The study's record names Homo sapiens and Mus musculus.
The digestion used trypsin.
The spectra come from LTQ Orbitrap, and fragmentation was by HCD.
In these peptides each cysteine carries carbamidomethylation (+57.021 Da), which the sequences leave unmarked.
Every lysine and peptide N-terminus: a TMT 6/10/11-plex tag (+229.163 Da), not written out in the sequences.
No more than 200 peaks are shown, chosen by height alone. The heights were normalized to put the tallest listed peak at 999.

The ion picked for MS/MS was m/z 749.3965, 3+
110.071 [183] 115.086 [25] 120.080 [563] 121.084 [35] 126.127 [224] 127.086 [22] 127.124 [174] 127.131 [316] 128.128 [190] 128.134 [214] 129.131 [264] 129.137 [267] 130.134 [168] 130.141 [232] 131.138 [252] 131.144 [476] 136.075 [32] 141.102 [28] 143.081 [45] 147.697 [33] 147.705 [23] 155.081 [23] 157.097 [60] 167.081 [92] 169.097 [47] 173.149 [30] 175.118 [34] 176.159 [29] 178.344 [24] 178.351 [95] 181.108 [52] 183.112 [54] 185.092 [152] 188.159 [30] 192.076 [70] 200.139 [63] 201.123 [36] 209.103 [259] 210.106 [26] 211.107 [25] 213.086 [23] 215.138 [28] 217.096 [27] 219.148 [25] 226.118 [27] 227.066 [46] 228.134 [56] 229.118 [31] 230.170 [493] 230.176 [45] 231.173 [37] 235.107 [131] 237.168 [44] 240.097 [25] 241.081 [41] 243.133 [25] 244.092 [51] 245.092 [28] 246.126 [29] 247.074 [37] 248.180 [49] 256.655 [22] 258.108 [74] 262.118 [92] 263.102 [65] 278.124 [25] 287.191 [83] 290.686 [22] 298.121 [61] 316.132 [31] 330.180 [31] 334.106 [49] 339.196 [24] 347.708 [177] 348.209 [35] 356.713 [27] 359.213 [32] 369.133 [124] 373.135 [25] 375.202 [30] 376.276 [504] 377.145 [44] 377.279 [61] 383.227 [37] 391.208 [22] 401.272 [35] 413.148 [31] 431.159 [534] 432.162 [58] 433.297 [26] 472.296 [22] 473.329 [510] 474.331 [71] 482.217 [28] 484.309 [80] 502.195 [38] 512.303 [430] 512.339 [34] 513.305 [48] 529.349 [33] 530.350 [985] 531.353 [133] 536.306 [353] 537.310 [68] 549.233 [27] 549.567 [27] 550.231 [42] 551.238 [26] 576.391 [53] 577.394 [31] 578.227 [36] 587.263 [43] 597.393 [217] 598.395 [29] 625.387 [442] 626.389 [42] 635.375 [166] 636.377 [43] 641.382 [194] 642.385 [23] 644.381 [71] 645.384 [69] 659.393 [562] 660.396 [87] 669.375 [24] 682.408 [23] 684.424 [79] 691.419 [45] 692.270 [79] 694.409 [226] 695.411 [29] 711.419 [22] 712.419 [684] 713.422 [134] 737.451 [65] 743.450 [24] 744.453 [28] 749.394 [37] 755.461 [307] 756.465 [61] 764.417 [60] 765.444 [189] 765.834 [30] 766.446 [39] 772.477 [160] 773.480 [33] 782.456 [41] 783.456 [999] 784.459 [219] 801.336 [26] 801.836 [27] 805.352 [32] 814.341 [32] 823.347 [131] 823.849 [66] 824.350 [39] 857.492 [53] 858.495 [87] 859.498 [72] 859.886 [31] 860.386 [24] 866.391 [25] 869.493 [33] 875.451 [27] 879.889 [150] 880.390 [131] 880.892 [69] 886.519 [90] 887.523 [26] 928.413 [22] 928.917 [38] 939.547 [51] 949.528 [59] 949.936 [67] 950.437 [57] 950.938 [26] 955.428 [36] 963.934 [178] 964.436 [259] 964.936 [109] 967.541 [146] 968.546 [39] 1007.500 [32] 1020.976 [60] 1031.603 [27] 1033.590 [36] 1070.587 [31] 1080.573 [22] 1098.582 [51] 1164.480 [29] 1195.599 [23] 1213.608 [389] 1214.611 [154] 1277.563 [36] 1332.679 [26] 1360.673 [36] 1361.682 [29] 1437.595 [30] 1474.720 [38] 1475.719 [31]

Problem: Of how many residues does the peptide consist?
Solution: The peptide is 17 residues long.

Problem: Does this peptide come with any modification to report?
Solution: No, there is none to report.

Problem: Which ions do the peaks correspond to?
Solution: 120.080: F immonium; 121.084: F immonium+i; 126.127: reporter; 127.086: GP-CO internal; 127.124: reporter; 127.131: reporter; 128.128: reporter; 128.134: reporter; 129.131: reporter; 129.137: reporter; 130.134: reporter; 130.141: reporter; 131.138: reporter; 131.144: reporter; 141.102: AP-CO internal; 155.081: GP internal; 157.097: PS-CO internal; 167.081: PS-H2O internal; 169.097: AP internal; 183.112: IS-H2O internal; 185.092: PS internal; 200.139: NL-CO internal; 201.123: IS internal; 215.138: LE-CO internal; 226.118: PQ internal; 228.134: NL internal; 230.170: intact tag; 231.173: intact tag+i; 235.107: DF-CO internal; 237.168: y2(2+); 243.133: LE internal; 247.074: MD internal; 262.118: FN internal; 263.102: DF internal; 287.191: b1; 298.121: PSM-H2O internal; 316.132: PSM internal; 334.106: SMD internal; 375.202: FNL internal; 376.276: y1; 377.145: DFN internal; 377.279: y1+i; 431.159: PSMD internal; 432.162: PSMD internal+i; 473.329: y2; 474.331: y2+i; 484.309: a3; 512.303: b3; 512.339: y3-H2O; 513.305: b3+i; 530.350: y3; 531.353: y3+i; 578.227: PSMDF internal; 597.393: a4; 598.395: a4+i; 625.387: b4; 626.389: b4+i; 641.382: y4-H2O; 642.385: y4-H2O+i; 659.393: y4; 660.396: y4+i; 684.424: a5; 692.270: PSMDFN internal; 694.409: b5-H2O; 695.411: b5-H2O+i; 712.419: b5; 713.422: b5+i; 755.461: a6; 756.465: a6+i; 765.444: b6-H2O; 766.446: b6-H2O+i; 772.477: y5; 773.480: y5+i; 783.456: b6; 784.459: b6+i; 869.493: y6-NH3; 886.519: y6; 887.523: y6+i; 939.547: a8; 949.528: b8-H2O; 967.541: b8; 968.546: b8+i; 1033.590: y7; 1070.587: a9; 1080.573: b9-H2O; 1098.582: b9; 1195.599: b10-H2O; 1213.608: b10; 1214.611: b10+i; 1332.679: a11; 1360.673: b11; 1361.682: b11+i; 1474.720: b12; 1475.719: b12+i

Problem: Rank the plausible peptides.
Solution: GPQISAPSMDFNLEGPK
Certainty: 0.99
Also possible: n/a
Probably mixed in: VSLDVNHFAPDELTVK, 3+, precursor 748.09. Ions: 576.391: y3; 644.381: b4; 743.450: b5; 857.492: b6